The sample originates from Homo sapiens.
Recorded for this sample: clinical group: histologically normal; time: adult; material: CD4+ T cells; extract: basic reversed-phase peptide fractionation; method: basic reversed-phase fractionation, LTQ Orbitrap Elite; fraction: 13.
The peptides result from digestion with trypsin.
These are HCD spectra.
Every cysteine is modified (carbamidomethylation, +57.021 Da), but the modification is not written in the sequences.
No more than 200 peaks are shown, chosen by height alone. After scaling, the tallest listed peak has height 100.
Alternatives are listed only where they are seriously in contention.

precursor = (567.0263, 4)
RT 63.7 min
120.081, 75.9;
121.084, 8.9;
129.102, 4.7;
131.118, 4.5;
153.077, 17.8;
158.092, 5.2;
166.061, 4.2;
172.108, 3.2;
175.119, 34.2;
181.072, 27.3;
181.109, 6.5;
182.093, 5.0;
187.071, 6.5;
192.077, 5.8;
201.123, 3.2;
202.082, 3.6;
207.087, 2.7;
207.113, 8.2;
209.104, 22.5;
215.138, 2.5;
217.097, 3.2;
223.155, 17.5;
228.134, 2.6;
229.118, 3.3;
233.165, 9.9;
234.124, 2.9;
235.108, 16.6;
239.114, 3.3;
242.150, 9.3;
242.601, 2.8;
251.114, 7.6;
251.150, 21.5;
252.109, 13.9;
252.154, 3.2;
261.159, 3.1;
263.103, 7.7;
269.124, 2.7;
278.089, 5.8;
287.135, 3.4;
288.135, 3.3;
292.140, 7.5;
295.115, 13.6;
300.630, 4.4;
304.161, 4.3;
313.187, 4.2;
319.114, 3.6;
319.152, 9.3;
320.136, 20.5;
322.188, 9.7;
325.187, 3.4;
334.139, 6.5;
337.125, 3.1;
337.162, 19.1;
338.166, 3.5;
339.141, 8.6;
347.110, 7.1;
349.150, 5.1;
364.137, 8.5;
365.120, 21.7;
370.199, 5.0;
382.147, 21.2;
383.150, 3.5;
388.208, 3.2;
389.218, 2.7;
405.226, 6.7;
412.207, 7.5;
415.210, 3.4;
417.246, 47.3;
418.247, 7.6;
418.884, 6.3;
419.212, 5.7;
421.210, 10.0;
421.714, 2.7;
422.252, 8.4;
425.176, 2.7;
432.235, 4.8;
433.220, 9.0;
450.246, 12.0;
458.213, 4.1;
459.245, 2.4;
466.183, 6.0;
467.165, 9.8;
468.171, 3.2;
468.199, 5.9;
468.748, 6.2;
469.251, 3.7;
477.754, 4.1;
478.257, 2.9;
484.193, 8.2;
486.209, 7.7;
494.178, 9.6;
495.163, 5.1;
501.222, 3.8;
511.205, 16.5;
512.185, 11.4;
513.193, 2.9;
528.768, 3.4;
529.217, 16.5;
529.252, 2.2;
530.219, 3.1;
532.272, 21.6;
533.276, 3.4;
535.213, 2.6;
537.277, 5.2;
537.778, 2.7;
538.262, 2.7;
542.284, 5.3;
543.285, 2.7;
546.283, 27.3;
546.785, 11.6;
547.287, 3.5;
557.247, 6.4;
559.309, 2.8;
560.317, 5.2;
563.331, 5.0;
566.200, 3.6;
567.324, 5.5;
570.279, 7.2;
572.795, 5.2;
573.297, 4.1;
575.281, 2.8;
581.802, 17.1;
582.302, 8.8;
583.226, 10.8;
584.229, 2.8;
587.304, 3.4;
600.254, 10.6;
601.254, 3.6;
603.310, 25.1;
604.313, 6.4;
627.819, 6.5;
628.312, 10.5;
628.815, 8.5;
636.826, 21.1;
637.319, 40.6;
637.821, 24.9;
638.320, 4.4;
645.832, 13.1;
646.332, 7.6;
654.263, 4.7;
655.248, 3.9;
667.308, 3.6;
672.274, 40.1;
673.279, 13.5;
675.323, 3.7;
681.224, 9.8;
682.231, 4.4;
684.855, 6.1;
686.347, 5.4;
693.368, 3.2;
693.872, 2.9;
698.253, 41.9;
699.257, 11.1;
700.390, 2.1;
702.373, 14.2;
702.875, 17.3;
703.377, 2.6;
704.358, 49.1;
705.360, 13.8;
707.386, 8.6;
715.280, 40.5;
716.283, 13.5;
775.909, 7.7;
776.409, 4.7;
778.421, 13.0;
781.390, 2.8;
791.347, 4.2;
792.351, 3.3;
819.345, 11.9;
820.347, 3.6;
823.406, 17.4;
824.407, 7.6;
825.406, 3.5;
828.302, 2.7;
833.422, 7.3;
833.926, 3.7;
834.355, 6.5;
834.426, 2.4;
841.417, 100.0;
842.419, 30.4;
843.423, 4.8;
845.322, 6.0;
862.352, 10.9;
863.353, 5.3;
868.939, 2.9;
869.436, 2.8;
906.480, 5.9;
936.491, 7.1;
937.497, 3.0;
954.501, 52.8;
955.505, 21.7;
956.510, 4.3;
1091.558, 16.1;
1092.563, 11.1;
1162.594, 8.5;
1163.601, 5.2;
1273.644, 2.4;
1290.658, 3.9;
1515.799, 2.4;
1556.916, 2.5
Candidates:
- [Carbamyl]-HNSFADFLQAHLHTADLER (99%)
Mods: carbamylation on the N-terminus
Elemental formula: C99H145N31O31
Share of listed intensity explained: 75%
Source protein: E3 ubiquitin-protein ligase RNF213 (RNF213, Q63HN8)
Location: 3293-3311
Assigned peaks: immonium F (120.08), immonium F iso1 (121.08), a1 (153.08), y1-NH3 (158.09), y1 (175.12), b1 (181.07), int AH-CO (181.11), int AD (187.07), int DL-CO (201.12), int NS (202.08), int SF-CO (207.11), int AH (209.10), int SF-H2O (217.10), int HL-CO (223.16), int DL (229.12), int FL-CO (233.17), int SF (235.11), int HT (239.11), int LQ (242.15), int HL (251.15), int HL iso1 (252.15), int FL (261.16), int DF (263.10), b2-NH3 (278.09), y2-NH3 (287.14), b2 (295.12), b5++ (300.63), y2 (304.16), int LQA (313.19), int AHL (322.19), int FAD (334.14), int QAH (337.16), int QAH iso1 (338.17), int NSF (349.15), b3-H2O (364.14), b3-NH3 (365.12), b3 (382.15), b3 iso1 (383.15), y10+++ (388.21), int FLQ (389.22), y7-H2O++ (412.21), y3 (417.25), y3 iso1 (418.25), y7++ (421.21), y7++ iso1 (421.71), int HTAD (425.18), int LQAH (450.25), int AHLH (459.25), y8-H2O++ (468.75), y8-H2O++ iso1 (469.25), y8++ (477.75), y8++ iso1 (478.26), a4 (501.22), b4-H2O (511.21), b4-NH3 (512.19), b4-NH3 iso1 (513.19), b4 (529.22), b4 iso1 (530.22), y4 (532.27), y4 iso1 (533.28), y9-H2O++ (537.28), y9-H2O++ iso1 (537.78), y9++ (546.28), y9++ iso1 (546.79), y9++ iso2 (547.29), y10-H2O++ (572.80), y10-H2O++ iso1 (573.30), y10++ (581.80), y10++ iso1 (582.30), b5-NH3 (583.23), b5-NH3 iso1 (584.23), b5 (600.25), b5 iso1 (601.25), y5 (603.31), y5 iso1 (604.31), y11-H2O++ (636.83), y11-NH3++ (637.32), y11-NH3++ iso1 (637.82), y11-NH3++ iso2 (638.32), y11++ (645.83), y11++ iso1 (646.33), y6-H2O (686.35), y12-H2O++ (693.37), y12-H2O++ iso1 (693.87), b6-NH3 (698.25), b6-NH3 iso1 (699.26), y12++ (702.37), y12++ iso1 (702.88), y12++ iso2 (703.38), y6 (704.36), y6 iso1 (705.36), b6 (715.28), b6 iso1 (716.28), y13++ (775.91), y13++ iso1 (776.41), y7-H2O (823.41), y7-H2O iso1 (824.41), y7-H2O iso2 (825.41), y14++ (833.42), y14++ iso1 (833.93), a7 (834.36), y14++ iso2 (834.43), y7 (841.42), y7 iso1 (842.42), y7 iso2 (843.42), b7-NH3 (845.32), b7 (862.35), b7 iso1 (863.35), y15++ (868.94), y15++ iso1 (869.44), y8-H2O (936.49), y8-H2O iso1 (937.50), y8 (954.50), y8 iso1 (955.51), y8 iso2 (956.51), y9 (1091.56), y9 iso1 (1092.56), y10 (1162.59), y10 iso1 (1163.60), y11 (1290.66)